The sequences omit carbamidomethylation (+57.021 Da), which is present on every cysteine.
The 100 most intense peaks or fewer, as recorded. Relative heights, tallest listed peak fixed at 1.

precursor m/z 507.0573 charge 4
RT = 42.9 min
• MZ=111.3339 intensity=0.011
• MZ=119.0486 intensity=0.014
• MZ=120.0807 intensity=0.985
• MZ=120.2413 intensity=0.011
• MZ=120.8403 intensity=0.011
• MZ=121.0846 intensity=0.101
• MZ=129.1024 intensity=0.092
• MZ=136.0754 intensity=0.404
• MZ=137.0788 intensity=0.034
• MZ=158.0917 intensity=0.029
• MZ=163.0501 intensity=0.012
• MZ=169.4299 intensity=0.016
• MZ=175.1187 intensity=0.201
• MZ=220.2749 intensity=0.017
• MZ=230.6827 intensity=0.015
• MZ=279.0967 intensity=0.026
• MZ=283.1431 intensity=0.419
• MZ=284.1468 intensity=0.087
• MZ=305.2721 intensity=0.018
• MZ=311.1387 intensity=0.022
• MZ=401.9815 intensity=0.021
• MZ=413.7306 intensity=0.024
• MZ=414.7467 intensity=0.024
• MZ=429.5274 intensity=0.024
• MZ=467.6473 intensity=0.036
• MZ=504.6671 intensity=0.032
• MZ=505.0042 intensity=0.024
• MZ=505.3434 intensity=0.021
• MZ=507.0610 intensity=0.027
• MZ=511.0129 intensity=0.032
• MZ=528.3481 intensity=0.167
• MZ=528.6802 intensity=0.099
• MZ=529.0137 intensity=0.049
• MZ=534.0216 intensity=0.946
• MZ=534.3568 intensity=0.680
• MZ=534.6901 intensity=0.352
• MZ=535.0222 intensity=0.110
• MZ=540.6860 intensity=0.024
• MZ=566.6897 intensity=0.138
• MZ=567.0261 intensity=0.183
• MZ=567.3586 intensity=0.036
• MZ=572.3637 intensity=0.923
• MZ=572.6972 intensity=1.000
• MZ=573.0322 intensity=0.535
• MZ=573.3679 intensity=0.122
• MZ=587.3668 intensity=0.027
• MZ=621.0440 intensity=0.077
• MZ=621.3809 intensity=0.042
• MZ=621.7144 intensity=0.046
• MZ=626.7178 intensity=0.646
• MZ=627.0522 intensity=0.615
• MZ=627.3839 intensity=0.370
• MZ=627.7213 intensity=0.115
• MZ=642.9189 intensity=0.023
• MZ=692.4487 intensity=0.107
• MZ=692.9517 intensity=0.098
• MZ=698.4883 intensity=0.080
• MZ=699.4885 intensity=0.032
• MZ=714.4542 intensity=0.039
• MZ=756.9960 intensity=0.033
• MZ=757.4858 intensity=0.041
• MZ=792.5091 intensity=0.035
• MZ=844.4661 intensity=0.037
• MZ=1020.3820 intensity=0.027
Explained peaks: y1 +R = 175.1187; y6 = 698.4883; y11^3 = 467.6473; y13^3 +AK = 534.0216; y14^3 +D = 572.3637; y14^4 = 429.5274; y15^3 +Y = 626.7178; b2 +FY = 311.1387; y1-17 = 158.0917; y10-17^2 = 642.9189; y11-17^2 = 692.4487; a2 = 283.1431; parent^4 = 507.0610; internal YD = 279.0967; imm F = 120.0807; imm Y = 136.0754; imm F+i = 121.0846; imm Y+i = 137.0788; a2+i = 284.1468; y13^3+i = 534.3568; y13^3+2i = 534.6901; y13^3+3i = 535.0222; y14^3+i = 572.6972; y14^3+2i = 573.0322; y14^3+3i = 573.3679; y15^3+i = 627.0522; y15^3+2i = 627.3839; y15^3+3i = 627.7213; y11-17^2+i = 692.9517; y6+i = 699.4885
Top candidate: FYDAKVRYKRALLLLR
Conf.: 90%
Runners-up: none found
Mods: none; Elemental formula: C96H157N27O21; Precursor error: -2.3 ppm; Share of listed intensity explained: 86%; Measured neutral mass: 2024.200 Da; Order not fixed by the main ion series: A4-K5, V6-R10, A11-L15

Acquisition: The material is from Homo sapiens. Enzymatic digestion was performed using trypsin. Fragmentation was carried out by HCD.